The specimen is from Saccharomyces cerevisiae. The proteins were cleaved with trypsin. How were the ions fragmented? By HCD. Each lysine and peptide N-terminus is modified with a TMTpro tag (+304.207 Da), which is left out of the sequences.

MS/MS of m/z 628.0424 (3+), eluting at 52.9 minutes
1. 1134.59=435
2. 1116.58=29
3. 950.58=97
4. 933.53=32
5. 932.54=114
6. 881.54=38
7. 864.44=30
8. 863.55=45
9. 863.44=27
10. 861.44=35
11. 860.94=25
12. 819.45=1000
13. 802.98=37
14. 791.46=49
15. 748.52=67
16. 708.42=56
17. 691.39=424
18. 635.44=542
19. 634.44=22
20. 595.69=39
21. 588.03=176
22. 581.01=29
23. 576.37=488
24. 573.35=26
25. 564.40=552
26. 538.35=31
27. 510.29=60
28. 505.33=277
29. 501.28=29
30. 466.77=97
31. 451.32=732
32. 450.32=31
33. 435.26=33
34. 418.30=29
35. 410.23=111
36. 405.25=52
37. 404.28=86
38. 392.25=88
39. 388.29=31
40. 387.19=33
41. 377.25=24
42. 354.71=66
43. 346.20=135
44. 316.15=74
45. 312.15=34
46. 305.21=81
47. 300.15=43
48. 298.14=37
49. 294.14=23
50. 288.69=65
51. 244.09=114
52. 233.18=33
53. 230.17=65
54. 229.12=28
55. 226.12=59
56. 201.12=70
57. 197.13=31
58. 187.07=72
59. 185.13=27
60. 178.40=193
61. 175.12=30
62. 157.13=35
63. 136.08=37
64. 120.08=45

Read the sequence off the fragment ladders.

For the precursor at m/z 628.0424 in charge state 3+, the neutral mass is 1881.105 Da.

Series: y; read from: C-terminus; start: water plus a proton (19.018):
y1 451.32: +432.30 = K(+304.21)
y2 564.40: +113.08 = L/I
y3 635.44: +71.04 = A
y4 748.52: +113.08 = L/I
y5 863.55: +115.03 = D
y6 950.58: +87.03 = S
How far from the last y ion to MH+? 931.53 = an unassigned stretch

Start at 1.007 (a proton) and follow the b series from the N-terminus:
b1 392.25: +391.24 = S with the terminal +304.21
b2 505.33: +113.08 = L/I
b3 576.37: +71.04 = A
b4 691.39: +115.02 = D
b5 819.45: +128.06 = Q
b6 932.54: +113.09 = L/I
b8 1134.59: +202.05 = a gap that could be D + S

Matched to SLADQISDIAIK, 1881.107 Da calc. Telling L from I takes more than these masses.

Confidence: confident
Marked peaks:
157.13,int LA-CO
185.13,int LA
187.07,int AD
201.12,int IS
229.12,int DI
244.09,int DQ
298.14,int ISD-H2O
300.15,int LAD
305.21,whole tag
316.15,int ISD
387.19,int SDIA
392.25,b1+
451.32,y1+
505.33,b2+
564.40,y2+
576.37,b3+
635.44,y3+
691.39,b4+
748.52,y4+
791.46,a5+
819.45,b5+
863.55,y5+
932.54,b6+
950.58,y6+
1116.58,b8-H2O+
1134.59,b8+